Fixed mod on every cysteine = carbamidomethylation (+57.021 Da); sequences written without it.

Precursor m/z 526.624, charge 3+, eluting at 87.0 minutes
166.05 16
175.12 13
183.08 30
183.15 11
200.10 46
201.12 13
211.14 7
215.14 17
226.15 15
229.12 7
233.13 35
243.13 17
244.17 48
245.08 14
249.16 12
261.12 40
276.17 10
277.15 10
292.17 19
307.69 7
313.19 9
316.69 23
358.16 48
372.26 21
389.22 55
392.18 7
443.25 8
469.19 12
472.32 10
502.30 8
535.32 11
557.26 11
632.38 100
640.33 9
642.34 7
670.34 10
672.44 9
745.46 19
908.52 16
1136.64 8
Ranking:
  AQLEDIYLPYKPK - 0.99
Modifications: none; Intensity explained: 88%; Cleavages seen: 10 of 12; Organism: Ruegeria pomeroyi; Residues whose order the peaks leave open: A1-Q2, P12-K13
Fragment ions: 183.08 -> b2-NH3, 183.15 -> internal LP-CO, 200.10 -> b2, 201.12 -> internal DI-CO, 211.14 -> internal LP, 215.14 -> internal LE-CO, 226.15 -> y2-H2O, 229.12 -> internal DI, 233.13 -> internal PY-CO, 243.13 -> internal LE, 244.17 -> y2, 245.08 -> internal ED, 249.16 -> internal IY-CO, 261.12 -> internal PY, 277.15 -> internal IY, 292.17 -> internal YK, 313.19 -> b3, 316.69 -> y5 2+, 358.16 -> internal LED, 372.26 -> y3, 389.22 -> internal PYK, 392.18 -> internal DIY, 502.30 -> internal LPYK, 535.32 -> y4, 557.26 -> b5, 632.38 -> y5, 642.34 -> a6, 670.34 -> b6, 745.46 -> y6, 908.52 -> y7, 1136.64 -> y9

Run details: Species listed for the study: Alteromonas macleodii and Ruegeria pomeroyi DSS-3. The sample: strain: DSS-3; material: cells; medium: glucose + acetate. Proteolysis: trypsin. The experiment used Orbitrap Fusion as its mass spectrometer.